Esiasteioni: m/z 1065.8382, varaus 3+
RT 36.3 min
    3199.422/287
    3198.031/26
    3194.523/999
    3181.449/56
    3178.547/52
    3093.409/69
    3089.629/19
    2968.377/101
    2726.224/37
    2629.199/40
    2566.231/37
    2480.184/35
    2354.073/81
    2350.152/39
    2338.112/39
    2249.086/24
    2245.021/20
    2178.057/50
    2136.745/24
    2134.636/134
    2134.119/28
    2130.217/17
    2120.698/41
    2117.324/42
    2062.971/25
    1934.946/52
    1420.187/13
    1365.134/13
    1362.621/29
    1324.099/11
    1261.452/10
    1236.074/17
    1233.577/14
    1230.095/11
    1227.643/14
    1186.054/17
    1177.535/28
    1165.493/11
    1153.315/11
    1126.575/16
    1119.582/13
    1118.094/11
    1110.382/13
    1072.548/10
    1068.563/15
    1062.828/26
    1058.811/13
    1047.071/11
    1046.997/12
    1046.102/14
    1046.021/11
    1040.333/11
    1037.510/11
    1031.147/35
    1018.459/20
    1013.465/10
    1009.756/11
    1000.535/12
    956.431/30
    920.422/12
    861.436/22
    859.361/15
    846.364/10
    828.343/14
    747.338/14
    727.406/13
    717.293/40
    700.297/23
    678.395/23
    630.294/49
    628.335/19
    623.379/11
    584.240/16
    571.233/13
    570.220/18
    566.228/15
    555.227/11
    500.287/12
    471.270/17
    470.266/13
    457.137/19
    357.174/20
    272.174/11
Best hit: DLQLC[Carbamidomethyl]SETASGVDVGGQHEWGELVQLDPR
Confidence in the match: fairly confident, 90%
Molecular formula: C135H211N39O49S; Calculated monoisotopic mass: 3194.4939 Da; Mass error: -0.3 ppm; Explained intensity: 14%; Bonds covered: 12 of 28; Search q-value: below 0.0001; Protein match: Transcription elongation factor SPT5 (Supt5h, O55201); Protein positions: 515-543; Observed mass: 3194.493 Da; Residues the ladder does not order: D1-Q3, S6-E7, G11-V12, D13-L23, L26-D27, P28-R29
Assignments:
272.174  y2
357.174  b3
470.266  b4
500.287  y4
628.335  y5
630.294  b5
700.297  b6-NH3
727.406  y6
828.343  b7-H2O
846.364  b7
1018.459  b9
1037.510  y19-NH3++
1046.021  y19++
1420.187  y26++
1934.946  y17
2178.057  y20
2249.086  y21
2350.152  y22
2566.231  y24
2726.224  y25

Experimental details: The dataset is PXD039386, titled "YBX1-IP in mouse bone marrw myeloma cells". The sample derives from Mus musculus. Cell lysis, YBX1 immunoprecipitation, SDS-PAGE, in-gel reduction (DTT), alkylation (iodoacetamide) and trypsin digestion, peptide extraction with acetonitrile/formic acid; LC-MS/MS on Q Exactive HF. Recorded for this sample: material: bone marrow myeloma cells; treatment: immunoprecipitation with anti-YBX1 antibody; extract: YBX1 immunoprecipitate, in-gel trypsin digest. Digest: trypsin. Run on Q Exactive HF, fragmented with CID.